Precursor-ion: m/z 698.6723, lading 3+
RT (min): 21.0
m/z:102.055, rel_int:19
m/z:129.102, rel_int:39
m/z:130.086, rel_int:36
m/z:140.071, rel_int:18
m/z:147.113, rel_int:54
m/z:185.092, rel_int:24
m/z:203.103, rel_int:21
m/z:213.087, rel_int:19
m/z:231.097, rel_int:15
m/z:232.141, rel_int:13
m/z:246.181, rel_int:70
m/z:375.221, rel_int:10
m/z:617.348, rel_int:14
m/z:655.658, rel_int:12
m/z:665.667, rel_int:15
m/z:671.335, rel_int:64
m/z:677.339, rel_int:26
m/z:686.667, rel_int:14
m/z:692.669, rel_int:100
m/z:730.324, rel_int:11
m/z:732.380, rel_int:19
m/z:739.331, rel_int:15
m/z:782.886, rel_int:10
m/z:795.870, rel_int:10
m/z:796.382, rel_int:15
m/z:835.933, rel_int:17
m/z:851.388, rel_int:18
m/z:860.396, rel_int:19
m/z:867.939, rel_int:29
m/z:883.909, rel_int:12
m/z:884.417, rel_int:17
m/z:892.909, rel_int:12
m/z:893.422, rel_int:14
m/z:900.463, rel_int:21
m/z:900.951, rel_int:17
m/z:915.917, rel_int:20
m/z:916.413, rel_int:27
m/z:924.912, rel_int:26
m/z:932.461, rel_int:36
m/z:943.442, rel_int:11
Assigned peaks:
ion	m/z
y1 +K	147.11
y2 +V	246.18
y3 +E	375.22
y5 +LE	617.35
y6 +D	732.38
y12^2	782.89
y14^2 +GL	867.94
y15^2 +E	932.46
y16^3 +T	655.66
b2 +ET	231.10
b8	943.44
b12^2	739.33
b13^2 +L	795.87
b14^2 +E	860.40
b15^2 +E	924.91
y1-H2O	129.10
y1-NH3	130.09
y7-NH3	900.46
y14-CH4SO^2	835.93
b2-H2O	213.09
b7-H2O	796.38
b12-H2O^2	730.32
b14-H2O^2	851.39
b15-H2O^2	915.92
b15-NH3^2	916.41
a1	102.06
a2	203.10
parent-CH4SO^3	677.34
parent-H2O^3	692.67
Proposed peptide: ETEGLRQEM(ox)SK(cam)DLEEVK [medium]

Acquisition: The sample originates from Homo sapiens. Conditions of this sample: material: synovial fluid; clinical group: knee osteoarthritis. The protease used was trypsin. MS instrument: Q Exactive HF-X | fragmentation: HCD.